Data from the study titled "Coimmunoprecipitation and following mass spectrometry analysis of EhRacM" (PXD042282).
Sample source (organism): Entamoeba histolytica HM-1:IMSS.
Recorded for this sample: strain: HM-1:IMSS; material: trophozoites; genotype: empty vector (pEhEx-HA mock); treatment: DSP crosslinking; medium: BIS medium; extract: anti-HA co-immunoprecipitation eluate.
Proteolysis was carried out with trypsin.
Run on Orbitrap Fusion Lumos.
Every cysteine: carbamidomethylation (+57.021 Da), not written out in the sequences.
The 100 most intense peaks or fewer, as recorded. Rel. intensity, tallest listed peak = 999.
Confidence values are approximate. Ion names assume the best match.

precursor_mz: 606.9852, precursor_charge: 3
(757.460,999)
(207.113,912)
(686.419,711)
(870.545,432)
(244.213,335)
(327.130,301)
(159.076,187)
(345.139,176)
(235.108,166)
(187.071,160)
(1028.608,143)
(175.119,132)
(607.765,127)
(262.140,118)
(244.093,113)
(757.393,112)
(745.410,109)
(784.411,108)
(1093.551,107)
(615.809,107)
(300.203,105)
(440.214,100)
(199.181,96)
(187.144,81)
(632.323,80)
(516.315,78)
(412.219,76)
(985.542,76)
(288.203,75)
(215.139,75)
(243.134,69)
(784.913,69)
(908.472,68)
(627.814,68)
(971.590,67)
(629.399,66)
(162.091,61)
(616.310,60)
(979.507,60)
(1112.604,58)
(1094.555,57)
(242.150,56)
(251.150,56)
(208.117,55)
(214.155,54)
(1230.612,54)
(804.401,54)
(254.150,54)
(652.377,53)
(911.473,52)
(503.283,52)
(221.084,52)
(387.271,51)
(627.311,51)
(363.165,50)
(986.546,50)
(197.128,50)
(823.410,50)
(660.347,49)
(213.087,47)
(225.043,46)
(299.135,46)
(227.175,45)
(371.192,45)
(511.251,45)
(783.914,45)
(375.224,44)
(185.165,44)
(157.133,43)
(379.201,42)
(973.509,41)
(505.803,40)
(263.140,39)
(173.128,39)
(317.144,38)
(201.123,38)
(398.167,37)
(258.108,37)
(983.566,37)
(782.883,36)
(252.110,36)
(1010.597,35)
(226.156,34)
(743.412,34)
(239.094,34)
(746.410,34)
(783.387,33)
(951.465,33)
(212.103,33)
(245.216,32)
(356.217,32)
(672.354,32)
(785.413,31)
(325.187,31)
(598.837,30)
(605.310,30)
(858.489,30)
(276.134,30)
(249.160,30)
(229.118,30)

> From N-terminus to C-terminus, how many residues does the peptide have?
It has 15 residues.

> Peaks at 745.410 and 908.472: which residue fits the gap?
For a gap of 163.062, the match is tyrosine (Y), with residue mass 163.063.

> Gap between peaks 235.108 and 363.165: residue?
Subtraction gives 128.057, which matches the residue mass of glutamine (Q) (128.059).

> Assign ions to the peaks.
{"262.140": "y2", "375.224": "y3", "503.283": "y4", "632.323": "y5", "745.410": "y6", "908.472": "y7", "979.507": "y8", "1093.551": "y9", "1230.612": "y10", "615.809": "y10^2", "672.354": "y11^2", "235.108": "b2", "363.165": "b3", "911.473": "b8", "783.914": "y13-H2O^2", "784.411": "y13-NH3^2", "823.410": "b7-NH3", "207.113": "a2", "371.192": "int(LEQ)", "208.117": "a2 isotope", "616.310": "y10^2 isotope", "746.410": "y6 isotope", "784.913": "y13-NH3^2 isotope", "785.413": "y13-NH3^2 2nd isotope", "1094.555": "y9 isotope"}

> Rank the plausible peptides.
SFQILHNAYLEQIDK
Confidence: 0.99
Another precursor seems to contribute: DAGTIAGLEVLR (2+, m/z 607.84): y1 175.119, b2 187.071, b3 244.093, y2 288.203, b4 345.139, y3 387.271, y4 516.315, y5 629.399, y6 686.419, y7 757.460, y8 870.545, y9 971.590, y10 1028.608